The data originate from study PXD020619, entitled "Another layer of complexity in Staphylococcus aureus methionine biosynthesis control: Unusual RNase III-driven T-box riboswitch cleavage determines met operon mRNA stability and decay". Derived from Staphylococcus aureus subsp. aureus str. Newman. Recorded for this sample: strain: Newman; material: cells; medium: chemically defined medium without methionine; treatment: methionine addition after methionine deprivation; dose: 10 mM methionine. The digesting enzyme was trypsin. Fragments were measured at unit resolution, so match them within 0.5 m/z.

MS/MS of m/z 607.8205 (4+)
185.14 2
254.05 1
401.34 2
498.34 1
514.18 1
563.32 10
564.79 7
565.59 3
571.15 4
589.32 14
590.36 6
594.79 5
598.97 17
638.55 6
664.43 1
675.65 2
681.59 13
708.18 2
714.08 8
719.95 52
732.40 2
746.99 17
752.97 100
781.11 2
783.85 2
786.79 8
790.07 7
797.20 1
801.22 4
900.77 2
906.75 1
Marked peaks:
y5+: 563.32
b16+++: 589.32
y17+++: 638.55
y18+++: 681.59
y19+++: 719.95
y20-H2O+++: 746.99
y20+++: 752.97
y21+++: 786.79
Assignment: ATVDEIAQHSDFVTLHTPLTPK(+8.01)
Estimated probability: 0.90
PTMs: a heavy SILAC label on K22
Elemental formula: C102[13C]6H170N26[15N]2O35
Monoisotopic mass: 2427.2525 Da
Cleavages seen: 7 of 21
From protein: D-3-phosphoglycerate dehydrogenase (serA, A0A0H3KDB7)
Location: 189-210